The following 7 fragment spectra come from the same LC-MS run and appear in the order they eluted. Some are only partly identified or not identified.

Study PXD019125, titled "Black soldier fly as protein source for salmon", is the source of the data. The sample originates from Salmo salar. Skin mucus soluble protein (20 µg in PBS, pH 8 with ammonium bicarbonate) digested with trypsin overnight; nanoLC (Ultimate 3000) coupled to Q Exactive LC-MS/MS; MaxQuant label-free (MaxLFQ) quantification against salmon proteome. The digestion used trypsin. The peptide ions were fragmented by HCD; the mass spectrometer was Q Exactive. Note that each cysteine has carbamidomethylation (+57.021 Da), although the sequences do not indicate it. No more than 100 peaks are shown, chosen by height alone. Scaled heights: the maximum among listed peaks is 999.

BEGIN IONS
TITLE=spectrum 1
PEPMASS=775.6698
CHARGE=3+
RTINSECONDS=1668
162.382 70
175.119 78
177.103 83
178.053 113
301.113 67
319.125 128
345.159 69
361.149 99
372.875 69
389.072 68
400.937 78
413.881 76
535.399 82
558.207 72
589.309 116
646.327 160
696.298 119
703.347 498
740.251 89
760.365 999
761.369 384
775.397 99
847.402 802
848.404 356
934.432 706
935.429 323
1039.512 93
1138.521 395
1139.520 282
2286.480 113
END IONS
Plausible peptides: {"SSGSMSGGFGSSRGFSSGGGGGGGSVR picked at isotope +2": "90%"}
Explained peaks:
- y1+, 175.119
- b4-H2O+, 301.113
- b4+, 319.125
- y7+, 589.309
- y8+, 646.327
- y9+, 703.347
- y10+, 760.365
- y10+ 13C, 761.369
- y11+, 847.402
- y11+ 13C, 848.404
- y12+, 934.432
- y12+ 13C, 935.429
- y14+, 1138.521
- y14+ 13C, 1139.520

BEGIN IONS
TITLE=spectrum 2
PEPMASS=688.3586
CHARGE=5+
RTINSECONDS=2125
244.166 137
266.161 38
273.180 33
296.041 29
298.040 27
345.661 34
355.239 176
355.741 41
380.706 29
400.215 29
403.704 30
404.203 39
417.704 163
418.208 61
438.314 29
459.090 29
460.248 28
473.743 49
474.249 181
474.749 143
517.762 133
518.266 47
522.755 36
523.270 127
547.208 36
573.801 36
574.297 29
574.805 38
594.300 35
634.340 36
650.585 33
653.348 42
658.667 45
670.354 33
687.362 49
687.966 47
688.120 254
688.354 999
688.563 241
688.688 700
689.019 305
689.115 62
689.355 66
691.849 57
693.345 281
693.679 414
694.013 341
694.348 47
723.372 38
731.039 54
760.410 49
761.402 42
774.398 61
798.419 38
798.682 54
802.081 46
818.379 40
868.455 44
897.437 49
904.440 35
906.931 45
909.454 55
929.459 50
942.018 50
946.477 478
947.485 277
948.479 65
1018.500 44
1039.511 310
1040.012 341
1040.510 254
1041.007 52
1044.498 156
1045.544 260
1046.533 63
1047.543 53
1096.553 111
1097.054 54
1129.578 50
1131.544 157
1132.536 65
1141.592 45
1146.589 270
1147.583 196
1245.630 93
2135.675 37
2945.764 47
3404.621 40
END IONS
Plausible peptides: {"HKNMSVHLSPAFRDVSVGDIVTVGECRPLSK picked at isotope +2": "90%"}
Explained peaks:
- b2+, 266.161
- y6++, 380.706
- b7++, 417.704
- b7++ 13C, 418.208
- y8++, 473.743
- b8++, 474.249
- b8++ 13C, 474.749
- b9++, 517.762
- b9++ 13C, 518.266
- y9++, 523.270
- y10++, 573.801
- y10++ 13C, 574.297
- b19+++, 693.345
- b19+++ 13C, 693.679
- b19+++ 13C2, 694.013
- b19+++ 13C3, 694.348
- b20+++, 731.039
- y6+, 760.410
- y8+, 946.477
- y8+ 13C, 947.485
- b19++, 1039.511
- b19++ 13C, 1040.012
- b19++ 13C2, 1040.510
- b19++ 13C3, 1041.007
- y9+, 1045.544
- y10-NH3+, 1129.578
- y10+, 1146.589
- y10+ 13C, 1147.583
- b23++, 1245.630

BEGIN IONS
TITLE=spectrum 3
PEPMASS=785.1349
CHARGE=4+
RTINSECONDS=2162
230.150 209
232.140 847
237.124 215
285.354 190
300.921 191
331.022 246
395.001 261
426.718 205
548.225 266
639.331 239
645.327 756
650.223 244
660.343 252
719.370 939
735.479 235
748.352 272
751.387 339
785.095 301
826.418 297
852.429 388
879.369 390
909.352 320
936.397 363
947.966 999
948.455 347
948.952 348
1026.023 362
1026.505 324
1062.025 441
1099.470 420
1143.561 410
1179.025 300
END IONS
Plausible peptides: {"SRGFGFVTYAGVN(+0.98)EVDAAMEARPHKVDGR": "80%", "another sequence or form": "20%"}
Explained peaks:
- y2+, 232.140
- b8++, 426.718
- y11-H2O++, 639.331
- y13++, 719.370
- b7+, 751.387
- y15++, 826.418
- b8+, 852.429
- y17++, 948.455
- y17++ 13C, 948.952
- y19++, 1026.505
- y20++, 1062.025
- b11+, 1143.561

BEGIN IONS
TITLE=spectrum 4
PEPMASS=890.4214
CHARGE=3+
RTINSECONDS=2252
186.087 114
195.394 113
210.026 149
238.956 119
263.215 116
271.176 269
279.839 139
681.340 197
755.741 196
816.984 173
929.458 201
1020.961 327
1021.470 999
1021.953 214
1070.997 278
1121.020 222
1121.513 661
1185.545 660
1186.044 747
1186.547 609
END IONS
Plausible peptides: {"AGGIETVANEYSDRNTPACVSFGPR picked at isotope +1": "60%", "another sequence or form": "40%"}
Explained peaks:
- b3+, 186.087
- y12++, 681.340
- y18++, 1020.961
- y18++ 13C, 1021.470
- y20++, 1121.020
- y20++ 13C, 1121.513
- y21++, 1185.545
- y21++ 13C, 1186.044
- y21++ 13C2, 1186.547

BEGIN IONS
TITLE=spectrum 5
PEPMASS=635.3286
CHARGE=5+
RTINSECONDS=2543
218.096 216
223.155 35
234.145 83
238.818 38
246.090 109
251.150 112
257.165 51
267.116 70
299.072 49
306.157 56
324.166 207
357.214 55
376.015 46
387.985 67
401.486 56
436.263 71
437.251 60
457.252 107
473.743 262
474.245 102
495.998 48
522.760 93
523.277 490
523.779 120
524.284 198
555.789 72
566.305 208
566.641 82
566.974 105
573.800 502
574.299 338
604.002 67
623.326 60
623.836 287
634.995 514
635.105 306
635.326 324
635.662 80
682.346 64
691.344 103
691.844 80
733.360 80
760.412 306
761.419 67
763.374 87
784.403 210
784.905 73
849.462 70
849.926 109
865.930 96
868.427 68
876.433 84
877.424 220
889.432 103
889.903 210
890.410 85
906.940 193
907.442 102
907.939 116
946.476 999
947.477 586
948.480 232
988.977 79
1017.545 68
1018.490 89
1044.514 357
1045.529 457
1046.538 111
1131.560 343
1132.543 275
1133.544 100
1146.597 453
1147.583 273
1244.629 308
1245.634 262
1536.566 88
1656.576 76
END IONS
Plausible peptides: {"NMSVHLSPAFRDVSVGDIVTVGECRPLSK picked at isotope +2": "90%"}
Explained peaks:
- a2+, 218.096
- int. HL-CO, 223.155
- y2+, 234.145
- b2+, 246.090
- int. HL, 251.150
- int. SVH-H2O, 306.157
- int. SVH, 324.166
- int. VTVG, 357.214
- int. SVHL, 437.251
- y8++, 473.743
- y8++ 13C, 474.245
- y9++, 523.277
- y9++ 13C, 523.779
- y9++ 13C2, 524.284
- y10++, 573.800
- y10++ 13C, 574.299
- y11++, 623.326
- b6+, 682.346
- y6+, 760.412
- y6+ 13C, 761.419
- b17++, 906.940
- b17++ 13C, 907.442
- b17++ 13C2, 907.939
- y8+, 946.476
- y8+ 13C, 947.477
- y8+ 13C2, 948.480
- y9+, 1045.529
- y9+ 13C, 1046.538
- y10+, 1146.597

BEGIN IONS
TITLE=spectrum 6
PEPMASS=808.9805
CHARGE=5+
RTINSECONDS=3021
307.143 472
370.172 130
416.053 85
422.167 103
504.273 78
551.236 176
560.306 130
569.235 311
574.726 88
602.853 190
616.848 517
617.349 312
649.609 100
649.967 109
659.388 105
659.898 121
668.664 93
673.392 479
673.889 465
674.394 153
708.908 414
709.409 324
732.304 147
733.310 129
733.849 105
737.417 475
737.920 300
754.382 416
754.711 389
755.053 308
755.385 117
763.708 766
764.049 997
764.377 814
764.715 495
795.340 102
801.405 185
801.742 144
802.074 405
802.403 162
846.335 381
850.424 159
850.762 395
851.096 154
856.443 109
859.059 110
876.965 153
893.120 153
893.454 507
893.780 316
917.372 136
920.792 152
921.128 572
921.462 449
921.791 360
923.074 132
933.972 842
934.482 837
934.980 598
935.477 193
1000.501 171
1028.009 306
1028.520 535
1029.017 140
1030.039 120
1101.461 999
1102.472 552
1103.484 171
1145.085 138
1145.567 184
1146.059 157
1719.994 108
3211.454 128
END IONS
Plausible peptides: {"YGRRPYGVGLLIAGYDDMGPHIFQTCPSANYFDCK picked at isotope +2": "98%"}
Explained peaks:
- y2+, 307.143
- int. PSAN, 370.172
- y3+, 422.167
- y9++, 551.236
- b10++, 560.306
- y4+, 569.235
- b11++, 616.848
- b11++ 13C, 617.349
- b12++, 673.392
- b12++ 13C, 673.889
- b12++ 13C2, 674.394
- b13++, 708.908
- b13++ 13C, 709.409
- y5+, 732.304
- y5+ 13C, 733.310
- b14++, 737.417
- b14++ 13C, 737.920
- b21+++, 763.708
- b22+++, 801.405
- b22+++ 13C, 801.742
- b22+++ 13C2, 802.074
- b22+++ 13C3, 802.403
- y6+, 846.335
- b7+, 850.424
- b24+++, 893.120
- b24+++ 13C, 893.454
- b24+++ 13C2, 893.780
- y7+, 917.372
- b17++, 933.972
- b17++ 13C, 934.482
- b17++ 13C2, 934.980
- b17++ 13C3, 935.477
- b19++, 1028.009
- y9+, 1101.461
- y9+ 13C, 1102.472
- y9+ 13C2, 1103.484
- b21++, 1145.085

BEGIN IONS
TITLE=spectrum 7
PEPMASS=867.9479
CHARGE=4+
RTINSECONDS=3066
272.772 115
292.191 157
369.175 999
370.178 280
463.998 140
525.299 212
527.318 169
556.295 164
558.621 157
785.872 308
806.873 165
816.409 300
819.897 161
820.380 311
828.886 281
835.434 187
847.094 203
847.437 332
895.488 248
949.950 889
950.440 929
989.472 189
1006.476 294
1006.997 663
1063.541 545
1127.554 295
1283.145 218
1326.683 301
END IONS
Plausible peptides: {"WGTEDKVSHVSTGGGASLELLEGKVLPGVDALSSA picked at isotope +2": "60%", "another sequence or form": "40%"}
Explained peaks:
- int. PGVD, 369.175
- int. PGVD 13C, 370.178
- y9+, 816.409
- b17++, 828.886
- b19++, 949.950
- b22++, 1127.554